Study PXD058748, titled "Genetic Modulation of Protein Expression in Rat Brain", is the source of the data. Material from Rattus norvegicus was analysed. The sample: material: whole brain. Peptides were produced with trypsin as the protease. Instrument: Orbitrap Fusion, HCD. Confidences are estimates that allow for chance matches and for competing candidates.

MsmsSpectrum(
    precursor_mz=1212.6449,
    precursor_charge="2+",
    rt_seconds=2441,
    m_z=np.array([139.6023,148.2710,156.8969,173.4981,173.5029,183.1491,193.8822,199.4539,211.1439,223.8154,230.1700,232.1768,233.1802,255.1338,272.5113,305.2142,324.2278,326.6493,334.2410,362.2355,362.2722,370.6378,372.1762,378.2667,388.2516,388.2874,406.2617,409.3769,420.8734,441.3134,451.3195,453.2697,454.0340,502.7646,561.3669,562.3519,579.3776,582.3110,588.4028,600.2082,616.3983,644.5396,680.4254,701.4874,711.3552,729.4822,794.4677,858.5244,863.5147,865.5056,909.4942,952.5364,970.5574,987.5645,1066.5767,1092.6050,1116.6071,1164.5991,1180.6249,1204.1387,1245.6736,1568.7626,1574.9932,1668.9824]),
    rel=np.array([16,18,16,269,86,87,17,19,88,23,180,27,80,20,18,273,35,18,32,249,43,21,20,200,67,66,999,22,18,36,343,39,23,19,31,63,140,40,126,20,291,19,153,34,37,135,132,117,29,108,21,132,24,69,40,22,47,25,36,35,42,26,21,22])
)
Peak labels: 451.32: y1 +K[TMTpro] | 579.38: y2 +Q | 680.43: y3 +T | 794.47: y4 +N | 865.51: y5 +A | 952.54: y6 +S | 1066.58: y7 +N | 1180.62: y8 +N | 406.26: b1 +[TMTpro]-T | 616.40: b3 +PI | 729.48: b4 +I | 858.52: b5 +E | 987.56: b6 +E | 1116.61: b7 +E | 561.37: y2-H2O | 562.35: y2-NH3 | 378.27: a1 | 588.40: a3 | 701.49: a4 | 1204.14: parent-NH3++ | 183.15: int. PI-CO | 211.14: int. PI | 324.23: int. PII | 372.18: int. IEE | 453.27: int. PIIE | 582.31: int. PIIEE | 711.36: int. PIIEEE | 305.21: cleaved tag
Peptide: [TMTpro]-TPIIEEEQNNSANTQK[TMTpro]
Estimated confidence: near certain
PTMs: a TMTpro tag on the N-terminus and a TMTpro tag on K16 | Elemental formula: C90[13C]14H172N24[15N]4O37 | Explained intensity: 70% | Backbone bonds with an ion: 14 of 15 | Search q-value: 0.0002 | Source protein: Oxidation resistance protein 1 (Oxr1, A0A8I6A1T7) | Position in protein: 60-75 | Precursor neutral mass: 2423.275 Da | Order not fixed by the main ion series: P2-I3